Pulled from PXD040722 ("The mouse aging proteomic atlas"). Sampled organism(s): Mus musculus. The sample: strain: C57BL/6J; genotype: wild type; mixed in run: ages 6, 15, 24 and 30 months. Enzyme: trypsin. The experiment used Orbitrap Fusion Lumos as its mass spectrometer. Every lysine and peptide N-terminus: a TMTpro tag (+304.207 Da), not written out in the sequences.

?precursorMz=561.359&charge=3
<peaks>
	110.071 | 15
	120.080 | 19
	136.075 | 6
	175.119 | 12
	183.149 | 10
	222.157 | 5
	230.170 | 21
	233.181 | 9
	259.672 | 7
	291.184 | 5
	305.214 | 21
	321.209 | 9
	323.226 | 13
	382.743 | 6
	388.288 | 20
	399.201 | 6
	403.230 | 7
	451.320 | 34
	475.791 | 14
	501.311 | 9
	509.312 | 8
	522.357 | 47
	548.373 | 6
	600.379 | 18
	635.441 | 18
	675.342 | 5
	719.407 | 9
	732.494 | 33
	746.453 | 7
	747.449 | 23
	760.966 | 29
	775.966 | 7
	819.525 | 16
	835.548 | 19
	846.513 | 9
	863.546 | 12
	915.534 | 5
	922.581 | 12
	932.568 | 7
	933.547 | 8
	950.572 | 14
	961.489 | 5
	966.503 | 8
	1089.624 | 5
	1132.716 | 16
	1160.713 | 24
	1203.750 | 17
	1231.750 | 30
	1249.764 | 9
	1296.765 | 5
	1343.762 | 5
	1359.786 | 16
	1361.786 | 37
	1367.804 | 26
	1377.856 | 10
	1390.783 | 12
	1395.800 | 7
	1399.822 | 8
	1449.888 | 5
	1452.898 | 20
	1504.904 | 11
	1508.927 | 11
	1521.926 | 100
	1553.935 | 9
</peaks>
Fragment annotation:
F immonium	120.080
b2^2	259.672
cleaved tag	305.214
b4^2	382.743
y1	451.320
b6^2	475.791
b2-NH3	501.311
y2	522.357
b3-NH3	600.379
y3	635.441
y4	732.494
b4-NH3	747.449
y5	819.525
a5	835.548
b5-NH3	846.513
b5	863.546
a6	922.581
b6-H2O	932.568
b6-NH3	933.547
b6	950.572
a8	1132.716
b8	1160.713
a9	1203.750
b9	1231.750
Proposed sequence: GRVFVSPLAK (confidence 99%)
Matched intensity: 45%
Order not shown by the fragments: G1-R2, V3-F4